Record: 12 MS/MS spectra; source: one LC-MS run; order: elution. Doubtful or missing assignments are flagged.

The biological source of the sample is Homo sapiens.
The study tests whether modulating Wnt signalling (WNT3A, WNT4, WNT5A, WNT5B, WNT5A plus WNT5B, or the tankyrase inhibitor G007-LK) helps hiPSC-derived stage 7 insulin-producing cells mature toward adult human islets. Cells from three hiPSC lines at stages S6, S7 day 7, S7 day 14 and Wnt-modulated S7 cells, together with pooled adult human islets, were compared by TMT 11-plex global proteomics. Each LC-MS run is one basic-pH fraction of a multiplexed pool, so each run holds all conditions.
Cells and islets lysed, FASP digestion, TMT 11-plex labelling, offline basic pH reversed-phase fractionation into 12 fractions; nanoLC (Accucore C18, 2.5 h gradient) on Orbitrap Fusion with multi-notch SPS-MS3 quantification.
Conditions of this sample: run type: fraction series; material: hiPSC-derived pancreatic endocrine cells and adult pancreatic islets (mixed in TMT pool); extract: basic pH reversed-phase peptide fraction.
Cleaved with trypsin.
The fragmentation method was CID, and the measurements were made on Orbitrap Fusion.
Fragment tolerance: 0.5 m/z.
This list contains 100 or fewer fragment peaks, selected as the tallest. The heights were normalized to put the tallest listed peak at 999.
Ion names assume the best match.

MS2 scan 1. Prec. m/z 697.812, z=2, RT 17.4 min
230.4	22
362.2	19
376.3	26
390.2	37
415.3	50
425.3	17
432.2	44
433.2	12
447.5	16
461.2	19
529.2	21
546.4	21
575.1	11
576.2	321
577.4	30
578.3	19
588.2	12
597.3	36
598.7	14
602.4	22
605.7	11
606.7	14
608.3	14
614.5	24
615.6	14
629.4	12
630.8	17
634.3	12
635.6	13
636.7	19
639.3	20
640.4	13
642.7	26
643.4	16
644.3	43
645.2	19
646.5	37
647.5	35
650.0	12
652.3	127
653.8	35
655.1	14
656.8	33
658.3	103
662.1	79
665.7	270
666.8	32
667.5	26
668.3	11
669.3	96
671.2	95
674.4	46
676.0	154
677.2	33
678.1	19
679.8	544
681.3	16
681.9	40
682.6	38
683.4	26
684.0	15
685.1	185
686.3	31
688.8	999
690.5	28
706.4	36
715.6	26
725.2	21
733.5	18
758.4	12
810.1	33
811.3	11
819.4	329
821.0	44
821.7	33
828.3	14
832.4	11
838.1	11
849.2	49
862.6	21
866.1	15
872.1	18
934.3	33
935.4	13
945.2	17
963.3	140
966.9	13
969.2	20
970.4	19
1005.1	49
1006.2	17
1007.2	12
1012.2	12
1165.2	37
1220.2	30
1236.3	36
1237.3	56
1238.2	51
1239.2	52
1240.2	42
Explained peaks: {"432.2": "y_3", "546.4": "y_4", "706.4": "y_5", "819.4": "y_6", "934.3": "y_7", "390.2": "b_1", "576.2": "b_3", "849.2": "b_5", "963.3": "b_6", "529.2": "y_4-NH3", "671.2": "b_4-H2O", "688.8": "prec-H2O^2+", "577.4": "b_3 13C", "935.4": "y_7 13C"}
Candidate: [TMT6plex]-C[Carbamidomethyl]ADIC[Carbamidomethyl]NPC[Carbamidomethyl]R
Est. probability: 0.99
Alternative assignments: none

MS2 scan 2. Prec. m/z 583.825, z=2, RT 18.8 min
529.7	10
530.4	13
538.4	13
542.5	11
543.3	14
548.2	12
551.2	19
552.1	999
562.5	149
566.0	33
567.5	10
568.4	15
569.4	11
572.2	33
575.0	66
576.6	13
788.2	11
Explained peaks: {"562.5": "y_5-NH3", "575.0": "prec-H2O^2+"}
Candidate: [TMT6plex]-LTGSTVGM[Oxidation]R
Est. probability: 0.60
Alternative assignments: none

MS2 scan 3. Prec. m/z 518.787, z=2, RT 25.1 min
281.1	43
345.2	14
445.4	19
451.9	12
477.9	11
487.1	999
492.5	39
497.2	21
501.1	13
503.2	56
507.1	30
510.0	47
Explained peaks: {"492.5": "b_2", "510.0": "prec-H2O^2+"}
Candidate: [TMT6plex]-DM[Oxidation]LGSLR
Est. probability: 0.90
Alternative assignments: none

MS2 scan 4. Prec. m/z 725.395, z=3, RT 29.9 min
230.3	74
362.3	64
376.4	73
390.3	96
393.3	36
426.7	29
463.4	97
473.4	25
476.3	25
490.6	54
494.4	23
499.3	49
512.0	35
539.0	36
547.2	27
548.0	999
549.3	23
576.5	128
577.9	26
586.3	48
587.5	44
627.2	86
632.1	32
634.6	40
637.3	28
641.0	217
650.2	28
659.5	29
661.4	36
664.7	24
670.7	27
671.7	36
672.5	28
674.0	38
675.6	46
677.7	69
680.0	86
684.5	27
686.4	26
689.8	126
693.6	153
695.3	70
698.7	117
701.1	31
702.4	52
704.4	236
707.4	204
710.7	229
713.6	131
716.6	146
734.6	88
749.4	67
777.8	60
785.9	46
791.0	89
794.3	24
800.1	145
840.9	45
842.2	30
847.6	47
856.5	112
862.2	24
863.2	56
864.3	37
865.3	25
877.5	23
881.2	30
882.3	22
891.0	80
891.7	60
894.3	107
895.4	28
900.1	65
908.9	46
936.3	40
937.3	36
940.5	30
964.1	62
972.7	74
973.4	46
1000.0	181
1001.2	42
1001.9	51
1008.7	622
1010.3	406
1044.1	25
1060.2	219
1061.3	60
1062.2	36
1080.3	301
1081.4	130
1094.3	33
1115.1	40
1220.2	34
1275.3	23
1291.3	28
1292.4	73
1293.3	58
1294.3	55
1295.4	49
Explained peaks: {"376.4": "y_1", "463.4": "y_2", "734.6": "y_5", "894.3": "y_6", "393.3": "b_1", "494.4": "b_2", "548.0": "b_5^2+", "641.0": "b_7^2+", "800.1": "b_10^2+", "856.5": "b_11^2+", "716.6": "y_5-H2O", "791.0": "b_10-H2O^2+", "891.0": "b_12-H2O^2+", "576.5": "y_3 or b_6^2+", "895.4": "y_6 13C"}
Candidate: [TMT6plex]-YTK[TMT6plex]QDGEC[Carbamidomethyl]GTLSK[TMT6plex]
Est. probability: 0.99
Alternative assignments: none

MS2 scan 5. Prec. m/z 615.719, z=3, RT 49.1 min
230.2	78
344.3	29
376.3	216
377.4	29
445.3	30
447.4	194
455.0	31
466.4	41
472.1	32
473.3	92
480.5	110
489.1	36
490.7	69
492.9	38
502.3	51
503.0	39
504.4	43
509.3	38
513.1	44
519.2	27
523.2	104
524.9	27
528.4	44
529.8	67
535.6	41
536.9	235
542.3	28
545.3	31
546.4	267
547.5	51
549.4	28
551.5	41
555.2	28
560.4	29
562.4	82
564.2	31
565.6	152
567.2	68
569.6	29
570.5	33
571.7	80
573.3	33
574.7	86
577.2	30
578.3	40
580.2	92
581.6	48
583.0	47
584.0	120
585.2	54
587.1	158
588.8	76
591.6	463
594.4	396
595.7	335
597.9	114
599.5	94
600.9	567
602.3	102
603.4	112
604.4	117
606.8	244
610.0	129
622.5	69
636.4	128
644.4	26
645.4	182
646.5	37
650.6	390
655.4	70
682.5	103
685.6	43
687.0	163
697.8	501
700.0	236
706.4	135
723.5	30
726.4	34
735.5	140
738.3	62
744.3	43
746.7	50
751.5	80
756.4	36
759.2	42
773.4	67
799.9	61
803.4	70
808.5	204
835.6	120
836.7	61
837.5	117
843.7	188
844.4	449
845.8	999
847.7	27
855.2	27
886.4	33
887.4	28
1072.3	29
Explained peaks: {"376.3": "y_1", "447.4": "y_2", "546.4": "y_3", "645.4": "y_4", "622.5": "y_7^2+", "687.0": "y_8^2+", "751.5": "y_9^2+", "344.3": "b_1", "473.3": "b_2", "602.3": "b_3", "480.5": "b_4^2+", "536.9": "b_5^2+", "600.9": "b_6^2+", "650.6": "b_7^2+", "700.0": "b_8^2+", "735.5": "b_9^2+", "445.3": "a_2", "610.0": "prec-H2O^3+", "377.4": "y_1 13C", "547.5": "y_3 13C", "646.5": "y_4 13C"}
Candidate: [TMT6plex]-NEEK[TMT6plex]LQVVAK[TMT6plex]
Est. probability: 0.99
Alternative assignments: none

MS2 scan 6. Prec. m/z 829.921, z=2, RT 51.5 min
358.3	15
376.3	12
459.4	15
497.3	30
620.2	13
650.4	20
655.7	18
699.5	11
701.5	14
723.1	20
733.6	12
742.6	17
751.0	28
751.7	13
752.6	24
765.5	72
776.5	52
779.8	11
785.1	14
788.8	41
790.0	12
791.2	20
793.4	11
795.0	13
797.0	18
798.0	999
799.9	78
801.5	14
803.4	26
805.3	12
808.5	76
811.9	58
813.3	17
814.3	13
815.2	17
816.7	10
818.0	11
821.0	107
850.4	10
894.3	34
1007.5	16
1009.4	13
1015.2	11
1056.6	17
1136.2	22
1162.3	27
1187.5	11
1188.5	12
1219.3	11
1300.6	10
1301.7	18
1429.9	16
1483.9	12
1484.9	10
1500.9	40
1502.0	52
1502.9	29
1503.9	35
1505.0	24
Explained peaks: {"821.0": "prec-H2O^2+"}
Candidate: [TMT6plex]-SFGEDEIEM[Oxidation]K[TMT6plex]
Est. probability: 0.90
Alternative assignments: none

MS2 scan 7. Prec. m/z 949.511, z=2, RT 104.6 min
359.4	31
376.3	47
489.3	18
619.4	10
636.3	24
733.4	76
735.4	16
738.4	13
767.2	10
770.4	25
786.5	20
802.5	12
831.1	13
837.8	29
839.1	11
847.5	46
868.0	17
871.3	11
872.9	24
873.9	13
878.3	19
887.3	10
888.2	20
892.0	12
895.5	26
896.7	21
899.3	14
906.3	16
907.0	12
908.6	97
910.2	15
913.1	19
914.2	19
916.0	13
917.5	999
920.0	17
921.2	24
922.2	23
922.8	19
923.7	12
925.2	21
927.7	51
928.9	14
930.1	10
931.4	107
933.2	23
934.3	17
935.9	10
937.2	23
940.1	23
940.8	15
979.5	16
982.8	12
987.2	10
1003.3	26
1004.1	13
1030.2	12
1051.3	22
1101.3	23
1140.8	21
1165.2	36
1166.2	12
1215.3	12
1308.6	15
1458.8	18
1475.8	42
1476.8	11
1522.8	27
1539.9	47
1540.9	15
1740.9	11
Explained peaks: {"376.3": "y_1", "636.3": "y_3", "733.4": "y_4", "847.5": "y_5", "1539.9": "y_11", "770.4": "y_11^2+", "895.5": "b_5", "1051.3": "b_7", "1540.9": "y_11 13C"}
Candidate: [TMT6plex]-EPYM[Oxidation]EGVNPFIK[TMT6plex]
Est. probability: 0.90
Alternative assignments: none

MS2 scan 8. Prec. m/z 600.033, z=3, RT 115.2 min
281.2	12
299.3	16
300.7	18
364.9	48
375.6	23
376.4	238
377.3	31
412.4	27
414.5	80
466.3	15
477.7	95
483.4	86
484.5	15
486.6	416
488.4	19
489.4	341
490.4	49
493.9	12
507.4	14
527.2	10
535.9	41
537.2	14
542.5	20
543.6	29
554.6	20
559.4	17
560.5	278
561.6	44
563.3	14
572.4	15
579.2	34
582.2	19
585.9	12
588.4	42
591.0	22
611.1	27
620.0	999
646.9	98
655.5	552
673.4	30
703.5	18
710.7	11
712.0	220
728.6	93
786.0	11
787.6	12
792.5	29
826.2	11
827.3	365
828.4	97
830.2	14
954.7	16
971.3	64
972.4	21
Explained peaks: {"376.4": "y_1", "489.4": "y_2", "560.5": "y_3", "673.4": "y_4", "486.6": "y_7^2+", "535.9": "y_8^2+", "728.6": "b_4", "827.3": "b_5", "414.5": "b_5^2+", "620.0": "b_9^2+", "591.0": "y_9-H2O^2+", "554.6": "b_8-H2O^2+", "611.1": "b_9-H2O^2+", "477.7": "y_7-H2O^2+ or y_7-NH3^2+", "655.5": "b_10^2+ or y_4-H2O", "377.3": "y_1 13C", "490.4": "y_2 13C", "561.6": "y_3 13C", "828.4": "b_5 13C"}
Candidate: [TMT6plex]-EQIQVPSNLALK[TMT6plex]
Est. probability: 0.99
Alternative assignments: none

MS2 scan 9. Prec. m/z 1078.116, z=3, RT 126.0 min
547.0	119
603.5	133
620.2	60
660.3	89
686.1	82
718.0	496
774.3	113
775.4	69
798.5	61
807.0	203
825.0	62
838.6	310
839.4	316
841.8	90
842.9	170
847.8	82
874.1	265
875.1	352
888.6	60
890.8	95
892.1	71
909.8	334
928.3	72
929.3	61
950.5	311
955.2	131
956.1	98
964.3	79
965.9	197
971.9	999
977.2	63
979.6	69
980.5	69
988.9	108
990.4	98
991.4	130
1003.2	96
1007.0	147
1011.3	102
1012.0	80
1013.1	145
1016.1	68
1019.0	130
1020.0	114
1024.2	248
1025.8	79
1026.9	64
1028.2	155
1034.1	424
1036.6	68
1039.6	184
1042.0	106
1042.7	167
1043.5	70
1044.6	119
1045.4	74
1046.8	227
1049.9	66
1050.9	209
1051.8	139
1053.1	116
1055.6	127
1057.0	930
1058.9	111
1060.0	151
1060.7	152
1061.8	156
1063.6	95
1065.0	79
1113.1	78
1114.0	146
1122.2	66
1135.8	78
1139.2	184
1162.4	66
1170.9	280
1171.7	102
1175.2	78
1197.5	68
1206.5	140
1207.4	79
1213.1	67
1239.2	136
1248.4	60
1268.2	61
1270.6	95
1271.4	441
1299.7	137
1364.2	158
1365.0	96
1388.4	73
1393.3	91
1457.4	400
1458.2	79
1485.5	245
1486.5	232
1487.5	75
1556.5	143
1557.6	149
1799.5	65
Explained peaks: {"1122.2": "y_10", "1388.4": "y_12", "1485.5": "y_13", "1556.5": "y_14", "1213.1": "y_21^2+", "547.0": "b_7^2+", "603.5": "b_8^2+", "660.3": "b_9^2+", "718.0": "b_10^2+", "774.3": "b_11^2+", "991.4": "b_15^2+", "1114.0": "b_17^2+", "1170.9": "b_18^2+", "1206.5": "b_19^2+", "1271.4": "b_20^2+", "1299.7": "b_21^2+", "1364.2": "b_22^2+", "909.8": "b_22^3+", "1457.4": "b_24^2+", "971.9": "b_24^3+", "1034.1": "b_25^3+", "1197.5": "b_19-H2O^2+", "1486.5": "y_13 13C", "1557.6": "y_14 13C"}
Candidate: [TMT6plex]-DMM[Oxidation]ANFHLNDLEAPHEDDAEGEGEWD
Est. probability: 0.50
Alternative assignments: [TMT6plex]-DM[Oxidation]MANFHLNDLEAPHEDDAEGEGEWD (0.45)

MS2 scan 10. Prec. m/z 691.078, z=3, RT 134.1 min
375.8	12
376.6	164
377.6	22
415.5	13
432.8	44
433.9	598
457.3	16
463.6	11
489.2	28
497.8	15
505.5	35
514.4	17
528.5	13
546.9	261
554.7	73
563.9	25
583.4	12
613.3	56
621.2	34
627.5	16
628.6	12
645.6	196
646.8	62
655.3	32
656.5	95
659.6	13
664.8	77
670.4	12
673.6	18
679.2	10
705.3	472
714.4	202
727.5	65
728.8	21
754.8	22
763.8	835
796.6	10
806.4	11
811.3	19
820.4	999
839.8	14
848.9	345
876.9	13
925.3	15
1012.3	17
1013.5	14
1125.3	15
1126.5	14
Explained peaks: {"376.6": "y_1", "645.6": "y_4", "613.3": "b_4", "727.5": "b_5", "621.2": "b_10^2+", "763.8": "b_13^2+", "820.4": "b_14^2+", "848.9": "b_15^2+", "655.3": "b_11-H2O^2+", "705.3": "b_12-H2O^2+", "377.6": "y_1 13C"}
Candidate: [TMT6plex]-QVGVNPTSIDSVVIGK[TMT6plex]
Est. probability: 0.90
Alternative assignments: none

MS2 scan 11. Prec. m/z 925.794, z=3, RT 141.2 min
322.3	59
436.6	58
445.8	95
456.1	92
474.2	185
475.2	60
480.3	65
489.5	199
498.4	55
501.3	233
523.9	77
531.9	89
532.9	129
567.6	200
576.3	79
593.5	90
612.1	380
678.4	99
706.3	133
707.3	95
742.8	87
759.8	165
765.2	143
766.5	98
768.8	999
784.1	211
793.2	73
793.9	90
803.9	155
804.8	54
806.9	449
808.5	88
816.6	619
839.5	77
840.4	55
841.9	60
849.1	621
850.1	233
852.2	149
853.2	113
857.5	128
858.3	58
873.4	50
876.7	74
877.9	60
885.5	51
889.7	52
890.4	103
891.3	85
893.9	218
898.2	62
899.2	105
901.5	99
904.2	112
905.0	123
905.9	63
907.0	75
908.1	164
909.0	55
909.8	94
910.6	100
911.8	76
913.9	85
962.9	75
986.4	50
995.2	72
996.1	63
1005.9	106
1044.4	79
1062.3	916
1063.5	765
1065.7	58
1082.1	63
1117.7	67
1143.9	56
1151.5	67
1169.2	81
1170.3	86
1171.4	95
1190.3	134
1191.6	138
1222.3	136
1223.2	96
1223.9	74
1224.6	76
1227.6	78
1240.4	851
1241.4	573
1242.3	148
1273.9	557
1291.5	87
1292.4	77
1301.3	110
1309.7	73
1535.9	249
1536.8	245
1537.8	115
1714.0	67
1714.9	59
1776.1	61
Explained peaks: {"765.2": "y_6", "852.2": "y_7", "1062.3": "y_9", "531.9": "y_9^2+", "1190.3": "y_10", "1291.5": "y_11", "768.8": "y_13^2+", "803.9": "y_14^2+", "706.3": "b_4", "908.1": "b_6", "995.2": "b_7", "1082.1": "b_8", "1169.2": "b_9", "1240.4": "b_10", "742.8": "b_12^2+", "793.2": "b_13^2+", "857.5": "b_14^2+", "1005.9": "b_17^2+", "1171.4": "b_20^2+", "1227.6": "b_21^2+", "1301.3": "b_22^2+", "1044.4": "y_9-H2O", "1151.5": "b_9-H2O", "1222.3": "b_10-H2O", "909.0": "b_6 13C", "1223.2": "b_10-H2O 13C", "1241.4": "b_10 13C", "1292.4": "y_11 13C"}
Candidate: [TMT6plex]-M[Oxidation]SEITTSSSAPFTQPLSSNEIFR
Est. probability: 0.99
Alternative assignments: none

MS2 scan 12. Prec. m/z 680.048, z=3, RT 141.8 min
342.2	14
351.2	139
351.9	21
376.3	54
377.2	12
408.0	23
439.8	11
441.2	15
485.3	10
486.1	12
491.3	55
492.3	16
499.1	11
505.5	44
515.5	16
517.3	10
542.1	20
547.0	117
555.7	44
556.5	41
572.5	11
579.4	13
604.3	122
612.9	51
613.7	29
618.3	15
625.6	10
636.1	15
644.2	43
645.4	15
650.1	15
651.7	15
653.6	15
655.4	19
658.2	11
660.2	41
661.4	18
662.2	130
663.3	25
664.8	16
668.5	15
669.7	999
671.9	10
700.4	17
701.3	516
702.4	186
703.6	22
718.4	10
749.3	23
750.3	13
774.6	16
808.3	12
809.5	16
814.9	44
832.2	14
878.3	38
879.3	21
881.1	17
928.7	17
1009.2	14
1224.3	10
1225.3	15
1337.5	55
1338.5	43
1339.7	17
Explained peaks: {"376.3": "y_1", "491.3": "y_2", "604.3": "y_3", "701.3": "y_4", "351.2": "y_4^2+", "408.0": "y_5^2+", "749.3": "b_5", "878.3": "b_6", "505.5": "b_7^2+", "555.7": "b_8^2+", "612.9": "b_9^2+", "1337.5": "b_10", "669.7": "b_10^2+", "547.0": "b_8-H2O^2+", "660.2": "b_10-H2O^2+", "377.2": "y_1 13C", "492.3": "y_2 13C", "702.4": "y_4 13C", "750.3": "b_5 13C", "879.3": "b_6 13C", "1338.5": "b_10 13C"}
Candidate: [TMT6plex]-TVYGVEMTNLPLDK[TMT6plex]
Est. probability: 0.99
Alternative assignments: none